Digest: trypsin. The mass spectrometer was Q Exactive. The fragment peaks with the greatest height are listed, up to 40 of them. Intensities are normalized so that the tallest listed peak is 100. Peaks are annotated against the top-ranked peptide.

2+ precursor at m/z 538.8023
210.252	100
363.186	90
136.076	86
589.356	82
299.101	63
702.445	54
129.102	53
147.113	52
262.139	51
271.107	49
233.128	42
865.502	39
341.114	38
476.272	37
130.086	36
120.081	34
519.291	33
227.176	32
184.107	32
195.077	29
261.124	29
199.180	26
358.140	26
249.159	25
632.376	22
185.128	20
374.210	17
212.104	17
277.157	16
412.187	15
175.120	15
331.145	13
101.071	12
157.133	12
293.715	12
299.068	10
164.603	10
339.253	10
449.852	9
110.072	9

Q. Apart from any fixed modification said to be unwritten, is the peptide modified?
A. No.

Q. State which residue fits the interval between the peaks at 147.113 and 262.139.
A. The difference is 115.026, which corresponds to aspartate (D), residue mass 115.027.

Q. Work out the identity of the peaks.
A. 147.11 = y1 +K; 262.14 = y2 +D; 363.19 = y3 +T; 476.27 = y4 +I; 589.36 = y5 +L; 702.45 = y6 +I; 865.50 = y7 +Y; 212.10 = b2 +NP; 129.10 = y1-H2O; 130.09 = y1-NH3; 195.08 = b2-NH3; 358.14 = b3-NH3; 184.11 = a2; 199.18 = internal IL-CO; 227.18 = internal IL; 233.13 = internal PY-CO; 249.16 = internal YI-CO; 261.12 = internal PY; 277.16 = internal YI; 374.21 = internal PYI; 136.08 = Imm-Y

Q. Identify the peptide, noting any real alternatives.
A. NPYILITDK (almost certain, 99%)

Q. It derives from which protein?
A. Chaperonin GroEL (groEL, P28598), residues 215 to 223 (other genes whose proteins hold it: 1).